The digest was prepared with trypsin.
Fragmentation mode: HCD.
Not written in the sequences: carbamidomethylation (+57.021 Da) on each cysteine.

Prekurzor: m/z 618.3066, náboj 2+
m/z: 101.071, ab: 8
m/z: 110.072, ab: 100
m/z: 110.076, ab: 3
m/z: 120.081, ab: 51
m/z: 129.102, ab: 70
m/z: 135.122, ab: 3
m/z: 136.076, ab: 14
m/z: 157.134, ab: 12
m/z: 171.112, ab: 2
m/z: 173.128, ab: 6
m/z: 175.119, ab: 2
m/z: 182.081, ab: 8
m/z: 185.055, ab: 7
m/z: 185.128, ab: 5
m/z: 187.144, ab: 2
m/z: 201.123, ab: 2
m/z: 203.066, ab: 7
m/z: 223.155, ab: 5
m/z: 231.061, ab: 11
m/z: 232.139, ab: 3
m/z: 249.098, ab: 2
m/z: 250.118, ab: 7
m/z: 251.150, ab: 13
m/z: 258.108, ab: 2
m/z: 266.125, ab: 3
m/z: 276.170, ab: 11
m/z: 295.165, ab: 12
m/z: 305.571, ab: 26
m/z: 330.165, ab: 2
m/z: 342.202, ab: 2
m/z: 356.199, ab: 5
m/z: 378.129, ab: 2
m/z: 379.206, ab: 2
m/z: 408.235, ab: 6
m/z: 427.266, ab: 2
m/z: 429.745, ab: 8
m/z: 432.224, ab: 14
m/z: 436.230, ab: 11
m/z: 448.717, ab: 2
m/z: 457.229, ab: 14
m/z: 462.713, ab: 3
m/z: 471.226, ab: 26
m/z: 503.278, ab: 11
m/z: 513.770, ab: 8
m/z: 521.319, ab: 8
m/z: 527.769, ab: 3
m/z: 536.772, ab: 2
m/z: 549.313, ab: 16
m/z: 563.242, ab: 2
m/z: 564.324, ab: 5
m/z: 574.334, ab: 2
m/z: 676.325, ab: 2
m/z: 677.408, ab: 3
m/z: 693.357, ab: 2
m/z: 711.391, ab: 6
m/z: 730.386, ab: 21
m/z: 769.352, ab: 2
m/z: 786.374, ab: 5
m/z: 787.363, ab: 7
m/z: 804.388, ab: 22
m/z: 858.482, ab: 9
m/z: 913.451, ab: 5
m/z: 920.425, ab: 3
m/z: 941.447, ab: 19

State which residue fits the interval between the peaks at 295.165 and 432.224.
The step is 137.059; histidine (H) has residue mass 137.059 and matches it.

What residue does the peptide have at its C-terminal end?
Residue: tyrosine (Y).

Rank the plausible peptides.
#1 DDFKGLQHLY (99%)

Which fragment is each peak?
182.081,y1
295.165,y2
432.224,y3
730.386,y6
858.482,y7
429.745,y7++
503.278,y8++
231.061,b2
378.129,b3
563.242,b5
676.325,b6
804.388,b7
941.447,b8
471.226,b8++
527.769,b9++
786.374,b7-H2O
787.363,b7-NH3
462.713,b8-NH3++
203.066,a2
913.451,a8
171.112,int. GL
223.155,int. HL-CO
251.150,int. HL
266.125,int. QH
276.170,int. FK
379.206,int. LQH
427.266,int. KGLQ
436.230,int. GLQH
101.071,imm. Q
110.072,imm. H
120.081,imm. F
136.076,imm. Y